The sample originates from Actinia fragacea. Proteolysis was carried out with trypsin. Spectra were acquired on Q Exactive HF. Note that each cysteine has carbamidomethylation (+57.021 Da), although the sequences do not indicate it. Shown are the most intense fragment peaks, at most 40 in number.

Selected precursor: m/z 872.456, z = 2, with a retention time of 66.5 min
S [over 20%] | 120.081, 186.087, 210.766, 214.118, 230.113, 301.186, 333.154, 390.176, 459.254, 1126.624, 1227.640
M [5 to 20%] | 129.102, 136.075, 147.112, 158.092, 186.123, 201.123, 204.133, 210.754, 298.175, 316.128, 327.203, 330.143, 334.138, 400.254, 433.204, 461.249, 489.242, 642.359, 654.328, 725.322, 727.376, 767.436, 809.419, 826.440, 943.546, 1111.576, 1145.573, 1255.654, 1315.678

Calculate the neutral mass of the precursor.
It comes to 1742.897 Da, via (m/z − 1.00728) × 2.

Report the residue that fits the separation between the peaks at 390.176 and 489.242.
Difference 99.066, in line with valine (V) (residue mass 99.068).

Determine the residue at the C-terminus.
It is lysine (K).

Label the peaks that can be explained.
147.11 y1 +K; 204.13 y2 +G; 301.19 y3 +P; 400.25 y4 +V; 1126.62 y11; 1255.65 y12 +E; 186.09 b2 +NA; 333.15 b3 +F; 390.18 b4 +G; 489.24 b5 +V; 129.10 y1-H2O; 186.12 y2-H2O; 316.13 b3-NH3; 158.09 a2; 461.25 a5; 433.20 internal FGVE; 642.36 internal PANFIV; 120.08 imm F

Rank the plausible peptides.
{"NAFGVEPSPANFIVPGK": "99%"}

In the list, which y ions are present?
y1, y2, y3, y4, y11 and y12.

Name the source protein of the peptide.
Glutathione hydrolase 1 proenzyme-like (LOC116287880, A0A6P8H4U7, Actinia tenebrosa), residues 474 to 490.

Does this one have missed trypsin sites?
No missed sites.